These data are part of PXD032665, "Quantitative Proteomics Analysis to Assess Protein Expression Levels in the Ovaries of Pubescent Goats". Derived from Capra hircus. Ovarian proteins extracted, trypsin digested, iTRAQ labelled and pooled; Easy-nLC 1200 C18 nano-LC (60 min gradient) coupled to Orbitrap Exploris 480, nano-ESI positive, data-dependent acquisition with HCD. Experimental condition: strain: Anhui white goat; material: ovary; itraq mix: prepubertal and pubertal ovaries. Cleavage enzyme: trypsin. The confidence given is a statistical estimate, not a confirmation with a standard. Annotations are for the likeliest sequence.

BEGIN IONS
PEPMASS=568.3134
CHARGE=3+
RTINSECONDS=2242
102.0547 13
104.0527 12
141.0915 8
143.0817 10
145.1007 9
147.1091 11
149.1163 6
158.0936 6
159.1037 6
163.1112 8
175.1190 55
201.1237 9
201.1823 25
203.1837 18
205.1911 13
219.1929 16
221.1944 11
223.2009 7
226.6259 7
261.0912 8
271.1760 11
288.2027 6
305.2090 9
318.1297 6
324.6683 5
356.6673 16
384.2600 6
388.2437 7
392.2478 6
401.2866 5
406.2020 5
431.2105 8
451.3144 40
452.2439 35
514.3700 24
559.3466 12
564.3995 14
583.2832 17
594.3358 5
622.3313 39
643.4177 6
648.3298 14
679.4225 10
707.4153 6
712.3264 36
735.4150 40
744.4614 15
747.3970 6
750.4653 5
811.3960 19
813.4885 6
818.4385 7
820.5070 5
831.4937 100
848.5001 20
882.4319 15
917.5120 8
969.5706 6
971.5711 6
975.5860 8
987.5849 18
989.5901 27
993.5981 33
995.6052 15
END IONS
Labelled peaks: 451.3144 [y1], 564.3995 [y2], 679.4225 [y3], 750.4653 [y4], 452.2439 [b1], 583.2832 [b2], 712.3264 [b3], 811.3960 [b4], 882.4319 [b5], 648.3298 [b3-CH4SO], 747.3970 [b4-CH4SO], 818.4385 [b5-CH4SO], 102.0547 [immonium E], 104.0527 [immonium M], 305.2090 [intact tag]
Putative peptide: (+304.21)-M(+15.99)MEVAAADIK(+304.21)
Chance of being right: 0.98
Modifications: an iTRAQ 8-plex tag on the N-terminus, oxidation on M1 and an iTRAQ 8-plex tag on K10
Calculated mass: 1701.9255 Da
Mass error: -4.2 ppm
Share of listed intensity explained: 26%
Backbone bonds with an ion: 9 of 9
Protein match: Cytosolic non-specific dipeptidase (CNDP2, A0A8C2XXH2)
Residues: 44-53
Organism: Capra hircus